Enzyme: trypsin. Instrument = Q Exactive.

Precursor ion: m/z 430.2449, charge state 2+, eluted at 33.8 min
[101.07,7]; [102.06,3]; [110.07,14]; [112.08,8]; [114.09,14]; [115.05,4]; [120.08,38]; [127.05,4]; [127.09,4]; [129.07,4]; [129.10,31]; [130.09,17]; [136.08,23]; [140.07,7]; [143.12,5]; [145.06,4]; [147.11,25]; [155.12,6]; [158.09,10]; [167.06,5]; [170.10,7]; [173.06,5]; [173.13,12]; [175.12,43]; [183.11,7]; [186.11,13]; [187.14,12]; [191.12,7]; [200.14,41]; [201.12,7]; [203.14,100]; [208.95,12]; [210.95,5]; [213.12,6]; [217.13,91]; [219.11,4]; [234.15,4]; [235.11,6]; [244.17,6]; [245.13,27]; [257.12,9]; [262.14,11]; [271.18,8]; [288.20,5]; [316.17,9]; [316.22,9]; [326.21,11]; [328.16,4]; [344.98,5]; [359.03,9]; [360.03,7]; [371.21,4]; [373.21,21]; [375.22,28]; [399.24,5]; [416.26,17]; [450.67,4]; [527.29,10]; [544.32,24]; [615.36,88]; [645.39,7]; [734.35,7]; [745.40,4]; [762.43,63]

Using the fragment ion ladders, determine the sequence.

The precursor sits at m/z 430.2449 with charge 2+, so the neutral mass is 858.475 Da.

y series, reading in from the C-terminus, initial value water plus a proton (19.018):
y1 175.12: +156.10 = R
y2 288.20: +113.08 = L/I
y(n) 416.26: +128.06 = a mass that would fit Q, or A + G
y(n) 544.32: +128.06 = Q
y(n) 615.36: +71.04 = A
y(n) 762.43: +147.07 = F
From the last y ion up to MH+: 97.05 = P

b ions, from the N-terminus, starting at a proton (1.007):
b2 245.13: +244.12 = a mass that would fit F + P, or L/I + M
b3 316.17: +71.04 = A

That gives PFAQ[128.06 Da]LR; these steps do not settle the rest. L stands for leucine or isoleucine, which have the same mass.

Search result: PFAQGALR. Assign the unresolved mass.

The gap of 128.06 is GA, calculated 128.059.
Calculated mass 858.471 Da; observed 858.475 Da.

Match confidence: almost certain, 99%
Peak identities:
* 217.13 = a2
* 615.36 = y6
* 762.43 = y7
* 175.12 = y1
* 120.08 = imm(F)
* 245.13 = b2
* 544.32 = y5
* 416.26 = y4
* 158.09 = y1-NH3
* 527.29 = y5-NH3
* 257.12 = internal AQG
* 316.17 = b3
* 271.18 = y2-NH3
* 101.07 = imm(Q)
* 191.12 = internal FA-CO
* 288.20 = y2
* 399.24 = y4-NH3
* 219.11 = internal FA
* 129.07 = internal GA
* 328.16 = internal AQGA
* 745.40 = y7-NH3